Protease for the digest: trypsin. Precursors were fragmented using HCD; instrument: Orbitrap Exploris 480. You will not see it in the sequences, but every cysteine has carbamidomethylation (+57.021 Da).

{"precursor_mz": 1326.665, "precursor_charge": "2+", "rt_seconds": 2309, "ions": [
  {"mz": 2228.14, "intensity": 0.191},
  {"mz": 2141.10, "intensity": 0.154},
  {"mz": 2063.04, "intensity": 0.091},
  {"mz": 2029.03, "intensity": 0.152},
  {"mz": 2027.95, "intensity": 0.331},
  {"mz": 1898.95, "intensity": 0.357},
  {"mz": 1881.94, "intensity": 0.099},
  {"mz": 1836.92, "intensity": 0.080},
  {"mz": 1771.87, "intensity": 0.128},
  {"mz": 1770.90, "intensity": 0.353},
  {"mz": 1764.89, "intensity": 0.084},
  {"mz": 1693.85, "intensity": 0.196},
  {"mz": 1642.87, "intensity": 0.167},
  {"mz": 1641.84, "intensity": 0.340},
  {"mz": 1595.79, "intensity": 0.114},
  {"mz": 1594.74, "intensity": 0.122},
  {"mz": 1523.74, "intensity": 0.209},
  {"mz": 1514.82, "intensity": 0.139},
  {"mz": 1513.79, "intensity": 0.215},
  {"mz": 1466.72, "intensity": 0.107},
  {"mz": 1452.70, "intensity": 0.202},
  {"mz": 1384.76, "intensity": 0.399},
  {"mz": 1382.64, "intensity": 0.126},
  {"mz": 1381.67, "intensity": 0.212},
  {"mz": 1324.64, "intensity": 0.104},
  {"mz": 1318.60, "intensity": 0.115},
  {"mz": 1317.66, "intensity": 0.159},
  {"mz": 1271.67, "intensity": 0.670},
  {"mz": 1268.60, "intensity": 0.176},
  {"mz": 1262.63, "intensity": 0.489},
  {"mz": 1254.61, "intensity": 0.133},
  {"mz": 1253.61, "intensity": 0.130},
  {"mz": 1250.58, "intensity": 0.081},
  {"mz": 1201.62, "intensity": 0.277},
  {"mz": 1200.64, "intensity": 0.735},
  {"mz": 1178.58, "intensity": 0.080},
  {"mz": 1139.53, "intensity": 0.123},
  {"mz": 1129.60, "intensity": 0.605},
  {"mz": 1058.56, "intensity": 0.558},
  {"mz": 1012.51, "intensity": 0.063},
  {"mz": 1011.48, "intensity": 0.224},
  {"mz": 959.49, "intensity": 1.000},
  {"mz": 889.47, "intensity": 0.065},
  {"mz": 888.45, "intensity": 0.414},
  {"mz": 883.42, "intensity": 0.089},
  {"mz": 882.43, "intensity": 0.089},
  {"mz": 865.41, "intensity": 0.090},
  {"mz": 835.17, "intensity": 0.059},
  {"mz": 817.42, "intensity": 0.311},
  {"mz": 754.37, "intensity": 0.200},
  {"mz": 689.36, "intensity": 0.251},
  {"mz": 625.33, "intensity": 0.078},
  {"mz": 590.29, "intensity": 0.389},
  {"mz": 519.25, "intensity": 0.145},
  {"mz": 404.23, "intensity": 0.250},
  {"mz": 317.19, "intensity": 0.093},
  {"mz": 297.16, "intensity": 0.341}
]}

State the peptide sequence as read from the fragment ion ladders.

Neutral mass 2651.315 Da (precursor m/z 1326.665, 2+).

Beginning at water plus a proton (19.018), read the y ions from the C-terminus:
y 317.19: +298.17 = unidentified residues
y 404.23: +87.04 = S
y 519.25: +115.02 = D
y 590.29: +71.04 = A
y 689.36: +99.07 = V
y 817.42: +128.06 = Q
y 888.45: +71.03 = A
y 959.49: +71.04 = A
y 1058.56: +99.07 = V
y 1129.60: +71.04 = A
y 1200.64: +71.04 = A
y 1271.67: +71.03 = A
y 1384.76: +113.09 = L/I
y 1513.79: +129.03 = E
y 1641.84: +128.05 = Q
y 1770.90: +129.06 = E
y 1898.95: +128.05 = Q
What is left from the last y ion to MH+: 753.37 = unidentified residues

For the b series, read from the N-terminus and start from a proton (1.007):
b 297.16: +296.15 = unidentified residues
b 625.33: +328.17 = unidentified residues
b 754.37: +129.04 = E
b 882.43: +128.06 = Q
b 1011.48: +129.05 = E
b 1139.53: +128.05 = Q
b 1381.67: +242.14 = a gap that fits E + L/I, or K + N (order open)
b 1452.70: +71.03 = A
b 1523.74: +71.04 = A
b 1693.85: +170.11 = a gap that fits A + V, or G + L/I (order open)
b 1764.89: +71.04 = A
b 2063.04: +298.15 = unidentified residues

Combined: [296.15 Da][328.17 Da]EQEQELAAAVAAQVADS[298.17 Da]. These steps give only the mass of each gap. I and L are not distinguished.

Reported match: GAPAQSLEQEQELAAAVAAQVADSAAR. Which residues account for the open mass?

296.15 = GAPA (calculated 296.148)
328.17 = QSL (calculated 328.175)
298.17 = AAR (calculated 298.175)
Its calculated mass is 2651.315 Da, and the precursor gives 2651.315.

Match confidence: 99%
Peaks accounted for: 959.49 [y10+], 1200.64 [y13+], 1271.67 [y14+], 1129.60 [y12+], 1058.56 [y11+], 1262.63 [y25++], 888.45 [y9+], 1384.76 [y15+], 590.29 [y6+], 1898.95 [y19+], 1770.90 [y18+], 297.16 [b4+], 1641.84 [y17+], 817.42 [y8+], 689.36 [y7+], 404.23 [y4+], 1011.48 [b10+], 1513.79 [y16+], 1381.67 [b13+], 1523.74 [b15+], 1452.70 [b14+], 754.37 [b8+], 1693.85 [b17+], 2228.14 [y22+], 1268.60 [b12+], 1317.66 [prec-H2O++], 2141.10 [y21+], 519.25 [y5+], 1253.61 [y25-H2O++], 1139.53 [b11+], 1881.94 [y19-NH3+], 317.19 [y3+], 2063.04 [b21+], 865.41 [b9-NH3+], 882.43 [b9+], 1764.89 [b18+], 1250.58 [b12-H2O+], 1178.58 [y23++], 625.33 [b7+]